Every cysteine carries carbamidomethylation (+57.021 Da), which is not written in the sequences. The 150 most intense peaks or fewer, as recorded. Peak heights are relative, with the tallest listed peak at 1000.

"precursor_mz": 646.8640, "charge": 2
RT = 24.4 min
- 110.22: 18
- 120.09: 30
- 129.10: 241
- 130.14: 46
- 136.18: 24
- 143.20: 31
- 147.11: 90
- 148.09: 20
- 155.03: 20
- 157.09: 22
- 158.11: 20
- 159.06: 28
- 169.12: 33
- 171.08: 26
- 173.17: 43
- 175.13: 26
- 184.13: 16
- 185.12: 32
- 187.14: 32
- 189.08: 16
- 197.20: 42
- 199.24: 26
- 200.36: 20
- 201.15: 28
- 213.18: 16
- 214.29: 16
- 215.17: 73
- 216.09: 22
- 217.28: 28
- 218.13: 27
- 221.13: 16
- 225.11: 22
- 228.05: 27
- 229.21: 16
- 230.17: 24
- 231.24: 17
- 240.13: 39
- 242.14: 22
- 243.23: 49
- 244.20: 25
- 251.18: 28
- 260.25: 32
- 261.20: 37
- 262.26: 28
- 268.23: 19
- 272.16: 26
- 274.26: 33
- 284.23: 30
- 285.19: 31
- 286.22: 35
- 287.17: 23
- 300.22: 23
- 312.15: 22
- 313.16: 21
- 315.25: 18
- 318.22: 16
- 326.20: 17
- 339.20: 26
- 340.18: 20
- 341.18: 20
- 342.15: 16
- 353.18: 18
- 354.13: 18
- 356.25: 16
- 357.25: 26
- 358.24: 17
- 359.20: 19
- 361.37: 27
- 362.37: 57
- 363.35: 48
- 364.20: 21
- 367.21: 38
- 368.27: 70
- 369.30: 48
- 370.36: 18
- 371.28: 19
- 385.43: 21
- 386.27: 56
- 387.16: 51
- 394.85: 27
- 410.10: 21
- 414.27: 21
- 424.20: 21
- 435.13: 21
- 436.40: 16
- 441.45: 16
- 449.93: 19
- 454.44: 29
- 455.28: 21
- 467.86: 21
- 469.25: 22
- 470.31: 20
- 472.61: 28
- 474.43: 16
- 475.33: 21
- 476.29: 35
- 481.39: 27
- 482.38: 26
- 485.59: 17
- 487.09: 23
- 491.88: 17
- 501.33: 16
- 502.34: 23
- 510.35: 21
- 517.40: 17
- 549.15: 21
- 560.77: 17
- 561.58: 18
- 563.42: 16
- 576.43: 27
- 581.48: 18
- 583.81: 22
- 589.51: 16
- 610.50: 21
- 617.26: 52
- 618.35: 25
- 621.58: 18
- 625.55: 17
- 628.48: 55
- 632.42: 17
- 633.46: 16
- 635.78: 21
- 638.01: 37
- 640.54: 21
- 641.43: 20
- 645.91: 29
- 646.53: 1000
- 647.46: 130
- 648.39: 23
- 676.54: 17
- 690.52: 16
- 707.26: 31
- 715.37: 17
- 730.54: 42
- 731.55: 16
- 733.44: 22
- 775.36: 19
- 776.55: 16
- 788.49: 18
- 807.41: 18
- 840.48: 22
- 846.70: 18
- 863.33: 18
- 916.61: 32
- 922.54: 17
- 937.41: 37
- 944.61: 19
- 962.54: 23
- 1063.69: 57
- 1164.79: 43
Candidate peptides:
1. KTFADIGQTIAK, 99%
Calculated monoisotopic mass: 1291.7136 Da
Error: -0.1 ppm
Backbone bonds with an ion: 8 of 11
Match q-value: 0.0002
Protein: Phosphopentomutase (deoB, P57607)
Position in protein: 382-393
Measured neutral mass: 1291.713 Da
Order not shown by the fragments: A4-D5, Q8-T9, I10-A11
Assignments:
imm. F	120.09
y1-H2O	129.10
y1	147.11
b2-NH3	213.18
b2	230.17
b3-H2O	359.20
b5	563.42
y6	617.26
y6 iso1	618.35
precursor-H2O++	638.01
b6	676.54
b7-H2O	715.37
y7	730.54
y7 iso1	731.55
b7	733.44
y9	916.61
b9-H2O	944.61
b9	962.54
y10	1063.69
y11	1164.79

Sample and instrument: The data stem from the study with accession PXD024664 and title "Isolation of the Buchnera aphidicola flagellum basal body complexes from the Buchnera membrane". Organism(s): Buchnera aphidicola str. APS (Acyrthosiphon pisum). Conditions of this sample: strain: APS (symbiont of Acyrthosiphon pisum); material: Buchnera cells isolated from pea aphids; host: Acyrthosiphon pisum line LSR1, 4th instar. Cleavage enzyme: trypsin. The instrument used was Orbitrap Fusion. Fragment masses are of low resolution, good to about 0.5 m/z.